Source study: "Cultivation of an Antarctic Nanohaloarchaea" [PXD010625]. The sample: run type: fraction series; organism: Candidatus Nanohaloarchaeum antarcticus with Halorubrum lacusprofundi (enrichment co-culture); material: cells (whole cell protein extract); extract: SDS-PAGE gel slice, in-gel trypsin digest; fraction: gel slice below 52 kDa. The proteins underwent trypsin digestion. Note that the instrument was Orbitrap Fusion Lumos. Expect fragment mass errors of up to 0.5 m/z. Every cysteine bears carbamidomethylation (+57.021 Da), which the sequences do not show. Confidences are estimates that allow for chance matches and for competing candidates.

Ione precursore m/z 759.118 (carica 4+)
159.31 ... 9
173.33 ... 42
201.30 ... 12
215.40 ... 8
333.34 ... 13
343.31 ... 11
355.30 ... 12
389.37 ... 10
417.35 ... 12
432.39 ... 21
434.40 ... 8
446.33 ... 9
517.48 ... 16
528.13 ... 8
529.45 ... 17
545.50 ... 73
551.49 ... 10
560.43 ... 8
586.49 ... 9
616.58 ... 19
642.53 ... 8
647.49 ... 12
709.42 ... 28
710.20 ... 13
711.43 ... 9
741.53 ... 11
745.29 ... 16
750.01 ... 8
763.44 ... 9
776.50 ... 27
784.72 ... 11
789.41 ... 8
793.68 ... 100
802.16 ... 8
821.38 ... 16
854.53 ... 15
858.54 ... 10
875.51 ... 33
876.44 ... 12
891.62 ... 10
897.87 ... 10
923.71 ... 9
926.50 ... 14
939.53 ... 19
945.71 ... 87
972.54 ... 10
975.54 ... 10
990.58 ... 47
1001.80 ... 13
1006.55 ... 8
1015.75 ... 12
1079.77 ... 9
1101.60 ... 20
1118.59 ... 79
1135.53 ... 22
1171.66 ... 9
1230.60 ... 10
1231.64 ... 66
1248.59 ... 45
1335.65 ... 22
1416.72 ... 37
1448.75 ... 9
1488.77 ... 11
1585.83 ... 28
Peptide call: SLGSEVSTDKSDEIPAWLQDVENTKER (90%)
Theoretical neutral mass: 3032.4575 Da | Matched intensity: 55% | Bonds covered: 17 of 26 | Measured neutral mass: 3032.443 Da | Residues the ladder does not order: S1-L2, S4-E5, S7-D9, S11-E13, N23-T24, K25-R27
Annotation:
173.33 → b4++ or a2
201.30 → b2
432.39 → y3
529.45 → y13+++
616.58 → y10++
647.49 → y5
709.42 → y11++
776.50 → y6
793.68 → y13++
821.38 → y21+++
854.53 → y22+++
858.54 → y7-NH3 or b9-H2O
875.51 → y7
926.50 → y24+++
990.58 → y8
1006.55 → y17-H2O++
1015.75 → y17++
1079.77 → y18++
1101.60 → y9-NH3
1118.59 → y9
1231.64 → y10
1335.65 → b13
1416.72 → y25++
1448.75 → b14
1488.77 → y12
1585.83 → y13